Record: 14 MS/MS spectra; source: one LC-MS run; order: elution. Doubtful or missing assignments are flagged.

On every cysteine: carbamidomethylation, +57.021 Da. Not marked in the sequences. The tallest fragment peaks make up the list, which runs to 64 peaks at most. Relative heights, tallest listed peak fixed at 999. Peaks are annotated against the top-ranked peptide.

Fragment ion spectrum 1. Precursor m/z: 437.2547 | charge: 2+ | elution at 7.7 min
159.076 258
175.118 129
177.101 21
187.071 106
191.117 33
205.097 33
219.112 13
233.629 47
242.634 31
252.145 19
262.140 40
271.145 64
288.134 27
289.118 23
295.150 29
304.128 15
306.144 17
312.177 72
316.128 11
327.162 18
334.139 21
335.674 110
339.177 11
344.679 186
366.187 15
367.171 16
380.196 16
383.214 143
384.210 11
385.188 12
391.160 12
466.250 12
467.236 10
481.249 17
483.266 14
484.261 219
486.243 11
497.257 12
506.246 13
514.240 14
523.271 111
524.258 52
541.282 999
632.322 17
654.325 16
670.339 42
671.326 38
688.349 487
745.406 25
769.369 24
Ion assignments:
262.140 → y2
252.145 → y4(2+)
632.322 → y5
745.406 → y6
Leading candidate: KLELQDK [about even]

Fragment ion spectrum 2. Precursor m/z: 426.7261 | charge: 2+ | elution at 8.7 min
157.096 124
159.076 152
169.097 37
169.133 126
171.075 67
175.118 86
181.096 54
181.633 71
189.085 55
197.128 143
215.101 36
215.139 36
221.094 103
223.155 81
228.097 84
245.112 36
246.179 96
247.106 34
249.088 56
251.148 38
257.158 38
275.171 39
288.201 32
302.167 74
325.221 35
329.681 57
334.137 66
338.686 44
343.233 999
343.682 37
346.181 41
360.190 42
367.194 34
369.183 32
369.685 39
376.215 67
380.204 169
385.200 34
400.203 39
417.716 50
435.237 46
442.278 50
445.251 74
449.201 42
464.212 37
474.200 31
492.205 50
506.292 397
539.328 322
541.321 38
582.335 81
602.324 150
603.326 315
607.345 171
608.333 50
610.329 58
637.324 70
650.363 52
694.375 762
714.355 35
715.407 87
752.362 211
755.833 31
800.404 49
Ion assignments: none
Leading candidate: unidentified

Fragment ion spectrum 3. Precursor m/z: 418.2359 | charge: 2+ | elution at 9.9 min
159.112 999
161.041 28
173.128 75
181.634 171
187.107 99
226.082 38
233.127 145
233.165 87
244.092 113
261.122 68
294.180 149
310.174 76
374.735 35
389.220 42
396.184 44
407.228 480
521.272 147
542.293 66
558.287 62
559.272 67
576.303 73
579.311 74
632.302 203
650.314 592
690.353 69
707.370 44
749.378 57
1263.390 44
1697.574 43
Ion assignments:
294.180 → y2
579.311 → y5
707.370 → y6
542.293 → b5
690.353 → y6-NH3
Leading candidate: KQGLDFK [more likely than not]

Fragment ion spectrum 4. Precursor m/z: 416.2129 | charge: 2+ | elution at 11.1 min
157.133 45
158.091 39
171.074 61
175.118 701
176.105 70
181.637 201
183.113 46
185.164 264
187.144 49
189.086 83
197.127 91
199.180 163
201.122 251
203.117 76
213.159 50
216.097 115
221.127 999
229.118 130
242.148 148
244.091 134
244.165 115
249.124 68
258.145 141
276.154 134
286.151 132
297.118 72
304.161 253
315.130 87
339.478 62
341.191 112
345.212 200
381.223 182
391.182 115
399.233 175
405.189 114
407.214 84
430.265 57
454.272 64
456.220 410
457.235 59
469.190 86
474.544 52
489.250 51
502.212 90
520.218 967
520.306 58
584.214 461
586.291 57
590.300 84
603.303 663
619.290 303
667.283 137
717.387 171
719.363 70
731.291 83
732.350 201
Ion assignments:
175.118 → y1
304.161 → y2
603.303 → y5
732.350 → y6
229.118 → b2
158.091 → y1-NH3
286.151 → y2-H2O
201.122 → a2
Leading candidate: VEALDER [about even] / VELDAER [less likely]
The evidence is split between these peptides.

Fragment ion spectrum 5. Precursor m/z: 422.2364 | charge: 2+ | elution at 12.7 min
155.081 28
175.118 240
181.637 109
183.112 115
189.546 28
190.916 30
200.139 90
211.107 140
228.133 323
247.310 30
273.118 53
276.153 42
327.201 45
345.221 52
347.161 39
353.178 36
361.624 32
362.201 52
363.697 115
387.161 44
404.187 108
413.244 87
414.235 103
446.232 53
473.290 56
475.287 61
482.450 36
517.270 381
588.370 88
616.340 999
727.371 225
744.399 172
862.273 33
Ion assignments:
175.118 → y1
404.187 → y3
517.270 → y4
616.340 → y5
744.399 → y6
228.133 → b2
327.201 → b3
273.118 → y2-NH3
387.161 → y3-NH3
727.371 → y6-NH3
363.697 → y6-H2O(2+)
211.107 → b2-NH3
200.139 → a2
Leading candidate: VQVLNDR [highly likely]
Bond coverage: 5 of 6
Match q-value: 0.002

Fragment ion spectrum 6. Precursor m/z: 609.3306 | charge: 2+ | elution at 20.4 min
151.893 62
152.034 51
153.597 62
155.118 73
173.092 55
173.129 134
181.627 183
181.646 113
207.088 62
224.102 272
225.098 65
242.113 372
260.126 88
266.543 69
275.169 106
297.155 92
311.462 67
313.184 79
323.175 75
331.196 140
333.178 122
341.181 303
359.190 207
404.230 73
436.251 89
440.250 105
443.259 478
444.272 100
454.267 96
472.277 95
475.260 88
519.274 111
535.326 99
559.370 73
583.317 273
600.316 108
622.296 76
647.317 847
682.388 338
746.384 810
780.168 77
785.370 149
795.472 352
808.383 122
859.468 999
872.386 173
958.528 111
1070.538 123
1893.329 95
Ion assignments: none
Leading candidate: no reliable match

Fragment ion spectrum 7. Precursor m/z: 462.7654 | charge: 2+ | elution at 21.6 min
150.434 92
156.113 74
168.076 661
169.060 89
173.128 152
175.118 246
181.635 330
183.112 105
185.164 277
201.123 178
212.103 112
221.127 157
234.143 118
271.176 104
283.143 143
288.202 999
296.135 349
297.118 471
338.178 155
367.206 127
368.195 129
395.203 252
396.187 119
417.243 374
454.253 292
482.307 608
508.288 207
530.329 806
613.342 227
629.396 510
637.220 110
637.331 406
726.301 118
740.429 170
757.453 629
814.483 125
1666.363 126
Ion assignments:
175.118 → y1
288.202 → y2
417.243 → y3
530.329 → y4
395.203 → b3
508.288 → b4
637.331 → b5
271.176 → y2-NH3
367.206 → a3
454.253 → precursor-NH3(2+)
Leading candidate: HEKIELR [less likely] / HEIKELR [less likely]
These differ by one swap of neighbours.

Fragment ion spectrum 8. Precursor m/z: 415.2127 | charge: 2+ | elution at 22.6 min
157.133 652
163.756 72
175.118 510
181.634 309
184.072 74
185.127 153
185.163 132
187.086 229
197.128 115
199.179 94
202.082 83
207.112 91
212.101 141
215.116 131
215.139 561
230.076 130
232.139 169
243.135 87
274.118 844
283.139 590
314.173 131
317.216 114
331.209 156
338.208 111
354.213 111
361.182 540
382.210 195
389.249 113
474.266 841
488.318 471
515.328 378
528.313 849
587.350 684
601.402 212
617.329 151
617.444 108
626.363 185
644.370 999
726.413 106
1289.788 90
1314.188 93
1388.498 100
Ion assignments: none
Leading candidate: unknown

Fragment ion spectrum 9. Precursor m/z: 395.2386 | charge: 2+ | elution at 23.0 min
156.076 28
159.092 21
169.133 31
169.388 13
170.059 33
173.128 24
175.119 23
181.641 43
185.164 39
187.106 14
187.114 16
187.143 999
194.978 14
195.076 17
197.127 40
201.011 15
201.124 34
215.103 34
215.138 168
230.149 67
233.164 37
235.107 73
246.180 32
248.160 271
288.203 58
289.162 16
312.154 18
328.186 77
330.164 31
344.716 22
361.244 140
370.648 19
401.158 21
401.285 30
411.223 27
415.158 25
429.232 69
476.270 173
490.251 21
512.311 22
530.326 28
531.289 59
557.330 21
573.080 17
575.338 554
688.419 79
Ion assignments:
248.160 → y2
361.244 → y3
476.270 → y4
575.338 → y5
688.419 → y6
344.716 → y6(2+)
215.138 → b2
429.232 → b4
230.149 → y2-H2O
557.330 → y5-H2O
197.127 → b2-H2O
411.223 → b4-H2O
187.143 → a2
187.106 → int. VD-CO
215.103 → int. VD
312.154 → int. DIT-H2O
328.186 → int. LVD
330.164 → int. DIT
Leading candidate: TLVDITK [about even] / TIVDLTK [about even]
The sequence fits with Ile and with Leu.

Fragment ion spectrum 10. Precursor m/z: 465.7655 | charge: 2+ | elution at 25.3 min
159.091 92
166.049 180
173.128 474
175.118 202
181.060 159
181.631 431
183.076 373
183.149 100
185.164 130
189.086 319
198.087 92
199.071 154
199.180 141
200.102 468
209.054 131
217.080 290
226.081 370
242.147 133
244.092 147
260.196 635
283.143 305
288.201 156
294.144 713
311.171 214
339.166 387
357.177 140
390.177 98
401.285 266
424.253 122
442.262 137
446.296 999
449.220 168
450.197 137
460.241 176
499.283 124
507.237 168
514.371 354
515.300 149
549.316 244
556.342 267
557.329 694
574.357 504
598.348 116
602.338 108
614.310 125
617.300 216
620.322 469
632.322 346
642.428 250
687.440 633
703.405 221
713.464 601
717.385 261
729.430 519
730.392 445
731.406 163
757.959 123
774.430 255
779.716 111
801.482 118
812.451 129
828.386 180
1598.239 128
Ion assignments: none
Leading candidate: no peptide assigned

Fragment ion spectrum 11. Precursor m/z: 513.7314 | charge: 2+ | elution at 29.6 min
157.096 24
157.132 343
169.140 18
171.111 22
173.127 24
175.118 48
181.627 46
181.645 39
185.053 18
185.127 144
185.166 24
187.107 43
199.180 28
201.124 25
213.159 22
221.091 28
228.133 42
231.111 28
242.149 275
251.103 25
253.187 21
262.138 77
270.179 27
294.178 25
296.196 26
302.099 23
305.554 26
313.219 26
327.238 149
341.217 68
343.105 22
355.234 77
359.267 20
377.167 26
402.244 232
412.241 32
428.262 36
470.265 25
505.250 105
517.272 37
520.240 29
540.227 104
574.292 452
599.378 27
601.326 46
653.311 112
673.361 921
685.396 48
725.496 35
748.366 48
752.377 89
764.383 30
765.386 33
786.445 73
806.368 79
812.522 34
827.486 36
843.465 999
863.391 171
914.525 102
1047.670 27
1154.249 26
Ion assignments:
294.178 → y2
806.368 → y6
863.391 → y7
221.091 → b2
Leading candidate: YGGYEYFK [less likely]

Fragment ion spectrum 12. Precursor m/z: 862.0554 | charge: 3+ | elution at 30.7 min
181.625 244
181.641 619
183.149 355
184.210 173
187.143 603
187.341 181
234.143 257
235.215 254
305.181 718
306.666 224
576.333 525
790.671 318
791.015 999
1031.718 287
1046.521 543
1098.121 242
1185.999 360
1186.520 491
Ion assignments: none
Leading candidate: no confident match

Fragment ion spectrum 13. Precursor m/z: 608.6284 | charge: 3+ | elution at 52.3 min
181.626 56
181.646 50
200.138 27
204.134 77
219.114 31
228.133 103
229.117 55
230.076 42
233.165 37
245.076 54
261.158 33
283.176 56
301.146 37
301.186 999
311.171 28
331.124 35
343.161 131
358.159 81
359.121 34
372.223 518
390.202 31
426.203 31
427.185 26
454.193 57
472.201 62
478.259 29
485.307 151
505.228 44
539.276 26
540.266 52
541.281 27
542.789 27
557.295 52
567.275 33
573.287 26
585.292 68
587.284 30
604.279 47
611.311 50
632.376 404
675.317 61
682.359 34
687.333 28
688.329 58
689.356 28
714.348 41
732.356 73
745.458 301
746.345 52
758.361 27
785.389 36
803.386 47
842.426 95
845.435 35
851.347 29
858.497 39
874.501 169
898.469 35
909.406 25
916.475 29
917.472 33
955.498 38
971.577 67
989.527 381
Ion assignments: none
Leading candidate: unknown

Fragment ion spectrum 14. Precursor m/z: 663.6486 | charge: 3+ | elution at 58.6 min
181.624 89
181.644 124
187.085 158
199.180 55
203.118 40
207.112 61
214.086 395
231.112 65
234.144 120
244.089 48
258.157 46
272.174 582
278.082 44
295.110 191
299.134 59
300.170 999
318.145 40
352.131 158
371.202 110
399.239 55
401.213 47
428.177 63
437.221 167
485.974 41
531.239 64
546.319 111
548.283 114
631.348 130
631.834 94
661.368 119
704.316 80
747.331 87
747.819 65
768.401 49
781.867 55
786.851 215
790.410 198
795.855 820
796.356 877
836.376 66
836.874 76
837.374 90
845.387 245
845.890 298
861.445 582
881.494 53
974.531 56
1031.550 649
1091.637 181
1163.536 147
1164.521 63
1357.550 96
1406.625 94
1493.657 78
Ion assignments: none
Leading candidate: not identified

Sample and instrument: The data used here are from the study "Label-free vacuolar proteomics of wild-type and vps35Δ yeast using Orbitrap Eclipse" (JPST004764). The sample derives from Saccharomyces cerevisiae. Conditions of this sample: strain: BY4741; material: isolated vacuoles; genotype: wild type; time: stationary phase. The proteins underwent trypsin digestion. The instrument in this experiment was Orbitrap Eclipse; ions were fragmented by HCD.